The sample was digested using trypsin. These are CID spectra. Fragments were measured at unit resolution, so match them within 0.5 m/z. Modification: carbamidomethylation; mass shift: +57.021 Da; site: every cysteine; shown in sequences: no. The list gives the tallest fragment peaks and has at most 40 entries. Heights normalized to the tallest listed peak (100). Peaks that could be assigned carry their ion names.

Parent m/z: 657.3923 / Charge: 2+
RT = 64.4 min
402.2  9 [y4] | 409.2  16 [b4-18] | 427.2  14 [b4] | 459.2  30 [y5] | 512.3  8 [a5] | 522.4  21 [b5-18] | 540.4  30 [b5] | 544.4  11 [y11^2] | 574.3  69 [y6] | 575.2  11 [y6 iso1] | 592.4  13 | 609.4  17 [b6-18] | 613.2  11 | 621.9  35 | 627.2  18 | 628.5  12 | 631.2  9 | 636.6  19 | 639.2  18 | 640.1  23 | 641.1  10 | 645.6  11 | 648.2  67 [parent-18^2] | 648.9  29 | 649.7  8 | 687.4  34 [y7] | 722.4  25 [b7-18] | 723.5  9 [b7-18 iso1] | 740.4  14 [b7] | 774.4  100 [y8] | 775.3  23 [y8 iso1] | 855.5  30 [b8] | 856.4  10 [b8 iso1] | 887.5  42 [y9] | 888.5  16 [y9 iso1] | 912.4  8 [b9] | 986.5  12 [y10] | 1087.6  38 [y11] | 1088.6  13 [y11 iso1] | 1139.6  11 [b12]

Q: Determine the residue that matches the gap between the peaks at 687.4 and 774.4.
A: A difference of 87.0 is observed; it matches serine (S), residue mass 87.0.

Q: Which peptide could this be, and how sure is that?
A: LITVLSIDGGGIR
ID confidence: 99%

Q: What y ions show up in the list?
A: y4, y5, y6, y7, y8, y9, y10 and y11.

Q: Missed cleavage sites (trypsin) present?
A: Zero.

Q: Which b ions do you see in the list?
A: b4, b5, b7, b8, b9 and b12.